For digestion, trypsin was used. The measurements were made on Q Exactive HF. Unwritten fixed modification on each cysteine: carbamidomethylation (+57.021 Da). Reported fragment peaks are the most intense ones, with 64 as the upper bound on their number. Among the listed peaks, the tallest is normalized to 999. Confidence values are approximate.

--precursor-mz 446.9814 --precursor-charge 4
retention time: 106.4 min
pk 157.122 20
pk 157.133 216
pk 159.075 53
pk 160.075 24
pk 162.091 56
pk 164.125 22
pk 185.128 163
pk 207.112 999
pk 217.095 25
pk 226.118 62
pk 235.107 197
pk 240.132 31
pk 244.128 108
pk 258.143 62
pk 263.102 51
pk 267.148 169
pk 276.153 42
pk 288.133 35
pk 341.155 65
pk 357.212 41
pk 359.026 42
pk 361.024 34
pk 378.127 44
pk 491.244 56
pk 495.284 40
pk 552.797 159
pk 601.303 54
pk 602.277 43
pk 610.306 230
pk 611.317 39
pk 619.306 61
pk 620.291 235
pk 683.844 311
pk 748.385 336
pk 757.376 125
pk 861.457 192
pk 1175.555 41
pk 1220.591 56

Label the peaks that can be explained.
157.133 a2; 159.075 int(AS); 185.128 b2; 207.112 int(SF-CO); 217.095 int(SF-H2O); 235.107 int(SF); 244.128 int(DK); 258.143 y2-H2O; 263.102 int(FD); 276.153 y2; 357.212 int(DKI); 378.127 int(FDD); 491.244 y4; 495.284 y8++; 552.797 y9++; 601.303 y10-H2O++; 602.277 y5-H2O; 610.306 y10++; 620.291 y5; 683.844 y11++; 748.385 y6; 757.376 y12++; 861.457 y7

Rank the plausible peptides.
IASFFDDKIKENTEK - confident, 99%

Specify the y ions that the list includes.
y2, y4, y5, y6, y7, y8, y9, y10, y11 and y12.

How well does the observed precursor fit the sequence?
With a calculated m/z of 446.9821, the error comes to -1.5 ppm.